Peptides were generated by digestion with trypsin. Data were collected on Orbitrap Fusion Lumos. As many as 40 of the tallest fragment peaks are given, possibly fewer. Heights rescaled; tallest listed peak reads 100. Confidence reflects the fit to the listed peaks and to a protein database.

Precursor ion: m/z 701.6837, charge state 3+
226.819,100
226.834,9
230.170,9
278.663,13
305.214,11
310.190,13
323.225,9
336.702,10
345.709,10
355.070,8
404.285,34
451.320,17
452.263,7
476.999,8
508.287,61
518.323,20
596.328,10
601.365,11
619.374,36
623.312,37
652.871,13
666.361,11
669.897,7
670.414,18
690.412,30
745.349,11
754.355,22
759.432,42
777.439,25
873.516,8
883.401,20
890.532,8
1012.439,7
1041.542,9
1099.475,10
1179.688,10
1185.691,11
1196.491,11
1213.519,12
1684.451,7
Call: [+304.2071]-VNTASLNSEEMN[+0.9840]GLYR - near certain, 99%
Formula: C82[13C]7H144N22[15N]2O32S; Monoisotopic mass: 2102.0275 Da; Precursor mass error: +0.9 ppm; Explained intensity: 55%; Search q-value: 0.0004; Protein: Phosphoenolpyruvate synthase (ppsA, Q6MIK2); Residues: 262-277; Protein's organism: Bdellovibrio bacteriovorus; Measured neutral mass: 2102.029 Da; Stretches of unproven order: G13-R16
Fragment ions:
cleaved tag 305.214
b1 404.285
y4 508.287
b2 518.323
b3-H2O 601.365
b3 619.374
y5 623.312
b4 690.412
y6 754.355
b5-H2O 759.432
b5 777.439
y7 883.401
b6 890.532
y8 1012.439
y9 1099.475
y10-NH3 1196.491
y10 1213.519